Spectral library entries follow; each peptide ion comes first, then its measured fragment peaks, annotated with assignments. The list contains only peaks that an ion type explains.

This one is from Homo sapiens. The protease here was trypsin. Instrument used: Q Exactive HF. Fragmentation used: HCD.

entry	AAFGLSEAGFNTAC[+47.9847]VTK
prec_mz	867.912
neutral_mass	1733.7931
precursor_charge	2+
"MZ","rel_int","Ion"
"120.082","391","immonium F"
"129.103","161","y1-H2O"
"130.087","143","y1-NH3"
"143.083","49","b2"
"147.113","276","y1"
"205.099","65","internal FG"
"230.153","103","y2-H2O"
"248.162","999","y2"
"276.135","88","internal AFG"
"347.166","104","b4"
"347.234","139","y3"
"432.263","141","a5"
"438.131","48","internal NTAC[+47.9847]"
"460.257","68","b5"
"498.229","197","y4"
"569.267","86","y5"
"670.316","84","y6"
"767.328","57","y7-NH3"
"784.345","110","y7"
"804.377","53","b9"
"1059.476","52","y10"
Confidence: fairly confident, 90%